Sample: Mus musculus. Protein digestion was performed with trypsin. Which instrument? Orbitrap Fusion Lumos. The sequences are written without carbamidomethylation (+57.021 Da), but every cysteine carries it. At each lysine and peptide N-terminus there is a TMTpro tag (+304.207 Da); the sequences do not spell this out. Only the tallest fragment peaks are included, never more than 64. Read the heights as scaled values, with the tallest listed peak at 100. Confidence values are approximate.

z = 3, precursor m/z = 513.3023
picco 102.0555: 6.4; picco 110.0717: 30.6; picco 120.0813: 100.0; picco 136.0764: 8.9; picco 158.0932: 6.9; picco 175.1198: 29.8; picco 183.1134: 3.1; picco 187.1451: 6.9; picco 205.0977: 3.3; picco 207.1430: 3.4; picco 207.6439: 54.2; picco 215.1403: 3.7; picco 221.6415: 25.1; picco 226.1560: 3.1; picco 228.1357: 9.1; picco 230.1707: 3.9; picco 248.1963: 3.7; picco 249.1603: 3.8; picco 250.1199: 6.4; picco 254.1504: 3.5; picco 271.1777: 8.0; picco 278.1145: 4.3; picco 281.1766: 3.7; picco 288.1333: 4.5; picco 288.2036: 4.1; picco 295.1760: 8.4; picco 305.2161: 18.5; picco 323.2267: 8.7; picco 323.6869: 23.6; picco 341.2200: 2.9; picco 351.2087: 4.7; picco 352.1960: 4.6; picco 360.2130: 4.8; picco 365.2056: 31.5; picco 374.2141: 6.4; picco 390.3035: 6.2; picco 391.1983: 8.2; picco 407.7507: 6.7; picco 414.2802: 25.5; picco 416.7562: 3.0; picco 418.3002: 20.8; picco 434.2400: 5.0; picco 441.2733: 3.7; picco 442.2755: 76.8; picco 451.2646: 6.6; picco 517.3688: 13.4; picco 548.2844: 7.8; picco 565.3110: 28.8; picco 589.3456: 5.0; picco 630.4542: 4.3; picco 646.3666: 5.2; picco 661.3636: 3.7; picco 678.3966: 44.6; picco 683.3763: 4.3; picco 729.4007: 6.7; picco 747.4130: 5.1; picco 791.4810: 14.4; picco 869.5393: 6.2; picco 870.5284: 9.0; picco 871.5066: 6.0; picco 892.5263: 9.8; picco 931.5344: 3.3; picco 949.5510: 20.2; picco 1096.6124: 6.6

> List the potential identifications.
#1 HFGTILNYLR - high

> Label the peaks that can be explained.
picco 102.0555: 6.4 [unassigned]; picco 110.0717: 30.6 [immonium H]; picco 120.0813: 100.0 [immonium F]; picco 136.0764: 8.9 [immonium Y]; picco 158.0932: 6.9 [y1-NH3]; picco 175.1198: 29.8 [y1]; picco 183.1134: 3.1 [unassigned]; picco 187.1451: 6.9 [TI-CO internal]; picco 205.0977: 3.3 [FG internal]; picco 207.1430: 3.4 [unassigned]; picco 207.6439: 54.2 [unassigned]; picco 215.1403: 3.7 [TI internal]; picco 221.6415: 25.1 [b1 2+]; picco 226.1560: 3.1 [unassigned]; picco 228.1357: 9.1 [LN internal]; picco 230.1707: 3.9 [unassigned]; picco 248.1963: 3.7 [unassigned]; picco 249.1603: 3.8 [unassigned]; picco 250.1199: 6.4 [NY-CO internal]; picco 254.1504: 3.5 [unassigned]; picco 271.1777: 8.0 [y2-NH3]; picco 278.1145: 4.3 [NY internal]; picco 281.1766: 3.7 [unassigned]; picco 288.1333: 4.5 [unassigned]; picco 288.2036: 4.1 [y2]; picco 295.1760: 8.4 [b2 2+]; picco 305.2161: 18.5 [whole tag]; picco 323.2267: 8.7 [unassigned]; picco 323.6869: 23.6 [b3 2+]; picco 341.2200: 2.9 [ILN internal]; picco 351.2087: 4.7 [unassigned]; picco 352.1960: 4.6 [unassigned]; picco 360.2130: 4.8 [unassigned]; picco 365.2056: 31.5 [b4-H2O 2+]; picco 374.2141: 6.4 [b4 2+]; picco 390.3035: 6.2 [unassigned]; picco 391.1983: 8.2 [LNY internal]; picco 407.7507: 6.7 [unassigned]; picco 414.2802: 25.5 [a1]; picco 416.7562: 3.0 [unassigned]; picco 418.3002: 20.8 [unassigned]; picco 434.2400: 5.0 [y3-NH3]; picco 441.2733: 3.7 [unassigned]; picco 442.2755: 76.8 [b1]; picco 451.2646: 6.6 [y3]; picco 517.3688: 13.4 [unassigned]; picco 548.2844: 7.8 [y4-NH3]; picco 565.3110: 28.8 [y4]; picco 589.3456: 5.0 [b2]; picco 630.4542: 4.3 [unassigned]; picco 646.3666: 5.2 [b3]; picco 661.3636: 3.7 [y5-NH3]; picco 678.3966: 44.6 [y5]; picco 683.3763: 4.3 [unassigned]; picco 729.4007: 6.7 [b4-H2O]; picco 747.4130: 5.1 [b4]; picco 791.4810: 14.4 [y6]; picco 869.5393: 6.2 [unassigned]; picco 870.5284: 9.0 [unassigned]; picco 871.5066: 6.0 [unassigned]; picco 892.5263: 9.8 [y7]; picco 931.5344: 3.3 [y8-H2O]; picco 949.5510: 20.2 [y8]; picco 1096.6124: 6.6 [y9]

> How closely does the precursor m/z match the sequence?
Computed m/z 513.2985, giving +7.4 ppm error.

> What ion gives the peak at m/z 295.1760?
m/z 295.1760 is assigned as b2 2+, that is, the first 2 residues (HF), charge 2+.